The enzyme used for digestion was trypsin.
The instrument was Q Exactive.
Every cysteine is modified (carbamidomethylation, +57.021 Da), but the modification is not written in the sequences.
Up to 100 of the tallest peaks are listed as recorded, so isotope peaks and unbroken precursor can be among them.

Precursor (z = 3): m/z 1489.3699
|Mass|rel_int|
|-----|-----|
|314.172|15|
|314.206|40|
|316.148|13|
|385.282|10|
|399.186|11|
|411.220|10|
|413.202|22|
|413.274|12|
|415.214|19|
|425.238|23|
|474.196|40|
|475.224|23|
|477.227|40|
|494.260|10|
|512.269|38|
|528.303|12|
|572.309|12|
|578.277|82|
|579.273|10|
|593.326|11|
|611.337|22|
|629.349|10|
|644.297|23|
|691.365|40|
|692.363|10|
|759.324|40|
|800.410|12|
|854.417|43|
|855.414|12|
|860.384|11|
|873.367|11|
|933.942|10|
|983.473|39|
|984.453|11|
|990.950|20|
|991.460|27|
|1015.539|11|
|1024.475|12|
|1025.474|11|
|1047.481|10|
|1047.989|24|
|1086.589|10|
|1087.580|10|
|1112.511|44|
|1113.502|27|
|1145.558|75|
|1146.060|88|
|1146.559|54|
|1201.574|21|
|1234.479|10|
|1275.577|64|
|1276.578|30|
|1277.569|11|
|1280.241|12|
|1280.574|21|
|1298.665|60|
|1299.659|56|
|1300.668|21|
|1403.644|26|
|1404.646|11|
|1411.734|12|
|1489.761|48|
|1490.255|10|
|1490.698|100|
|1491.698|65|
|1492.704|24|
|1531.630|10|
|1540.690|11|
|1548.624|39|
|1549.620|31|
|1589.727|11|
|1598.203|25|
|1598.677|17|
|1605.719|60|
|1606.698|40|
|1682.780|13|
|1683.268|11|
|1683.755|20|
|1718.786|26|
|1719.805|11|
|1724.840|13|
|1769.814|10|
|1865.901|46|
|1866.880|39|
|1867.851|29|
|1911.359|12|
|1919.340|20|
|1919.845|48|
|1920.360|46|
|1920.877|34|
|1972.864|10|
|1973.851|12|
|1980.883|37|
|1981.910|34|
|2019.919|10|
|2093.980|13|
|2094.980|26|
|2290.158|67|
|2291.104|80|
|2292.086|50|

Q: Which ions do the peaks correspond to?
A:
- 314.17: VVD internal
- 314.21: b3
- 316.15: VDT internal
- 385.28: a4
- 413.20: VDTP internal
- 413.27: b4
- 415.21: TVVD internal
- 425.24: PVID internal
- 474.20: PGFGD internal
- 477.23: y4
- 528.30: b5
- 572.31: PVIDF internal
- 578.28: y5
- 611.34: b6-H2O
- 629.35: b6
- 691.37: y6
- 692.36: y6 isotope
- 854.42: y7
- 855.41: y7 isotope
- 983.47: y8
- 990.95: y16 2+
- 991.46: y16 2+ isotope
- 1047.48: y17 2+
- 1047.99: y17 2+ isotope
- 1112.51: y9
- 1145.56: y19 2+
- 1146.06: y19 2+ isotope
- 1146.56: y19 2+ 2nd isotope
- 1275.58: y10
- 1276.58: y10 isotope
- 1403.64: y11
- 1404.65: y11 isotope
- 1605.72: y13
- 1682.78: y28 2+
- 1683.27: y28 2+ isotope
- 1718.79: y14
- 1865.90: y15
- 1919.34: y33 2+
- 1919.85: y33 2+ isotope
- 1920.36: y33 2+ 2nd isotope
- 1920.88: y33 2+ 3rd isotope
- 1980.88: y16
- 2093.98: y17
- 2094.98: y17 isotope
- 2290.16: y19

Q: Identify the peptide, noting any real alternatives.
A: LTVVDTPGFGDAVDNSNCWQPVIDFIDSKYEEYLTNESK (90%)